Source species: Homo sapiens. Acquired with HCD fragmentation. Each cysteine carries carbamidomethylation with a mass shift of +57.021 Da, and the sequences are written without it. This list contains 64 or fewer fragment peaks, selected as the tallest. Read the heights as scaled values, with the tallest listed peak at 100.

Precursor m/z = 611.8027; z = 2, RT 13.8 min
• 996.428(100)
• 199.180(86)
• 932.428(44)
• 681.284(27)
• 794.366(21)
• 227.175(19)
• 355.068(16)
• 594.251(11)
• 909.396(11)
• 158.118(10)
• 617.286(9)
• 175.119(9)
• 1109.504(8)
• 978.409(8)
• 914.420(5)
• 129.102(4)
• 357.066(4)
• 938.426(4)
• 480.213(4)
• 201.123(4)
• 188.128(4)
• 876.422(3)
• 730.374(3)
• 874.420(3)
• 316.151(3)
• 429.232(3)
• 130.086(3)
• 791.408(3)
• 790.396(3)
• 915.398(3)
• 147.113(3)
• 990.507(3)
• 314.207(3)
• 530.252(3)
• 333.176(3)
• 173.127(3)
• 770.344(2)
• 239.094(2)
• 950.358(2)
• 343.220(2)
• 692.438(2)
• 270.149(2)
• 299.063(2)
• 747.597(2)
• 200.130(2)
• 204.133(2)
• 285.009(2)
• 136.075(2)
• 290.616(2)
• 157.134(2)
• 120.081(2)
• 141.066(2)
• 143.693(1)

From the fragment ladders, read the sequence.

The precursor appears at m/z 611.8027 with charge 2+; its neutral mass is 1221.591 Da.

y series read C-terminus first; origin at water plus a proton (19.018):
y1 147.113: +128.095 = K
y2 204.133: +57.020 = G
y3 333.176: +129.043 = E
y4 480.213: +147.037 = M(+15.99)
y5 594.251: +114.038 = N
y6 681.284: +87.033 = S
y7 794.366: +113.082 = L/I
y8 909.396: +115.030 = D
y9 996.428: +87.032 = S
y10 1109.504: +113.076 = L/I
What remains between the final y ion and the whole peptide (MH+)? 113.09 = L/I

Starting from a proton (1.007), the b series reads from the N-terminus:
b2 227.175: +226.168 = perhaps L/I + L/I
b3 314.207: +87.032 = S
b4 429.232: +115.025 = D

Matched peptide: LISDLSNM(ox)EGK. Calculated mass: 1221.591 Da. Caveat: nothing in these steps tells L from I.

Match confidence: near certain
Peak annotations: 129.102 [y1-H2O]; 130.086 [y1-NH3]; 147.113 [y1]; 173.127 [internal IS-CO]; 199.180 [a2]; 201.123 [internal IS]; 204.133 [y2]; 227.175 [b2]; 314.207 [b3]; 316.151 [y3-NH3]; 333.176 [y3]; 429.232 [b4]; 480.213 [y4]; 530.252 [y5-CH4SO]; 594.251 [y5]; 617.286 [y6-CH4SO]; 681.284 [y6]; 730.374 [y7-CH4SO]; 794.366 [y7]; 909.396 [y8]; 932.428 [y9-CH4SO]; 978.409 [y9-H2O]; 996.428 [y9]; 1109.504 [y10]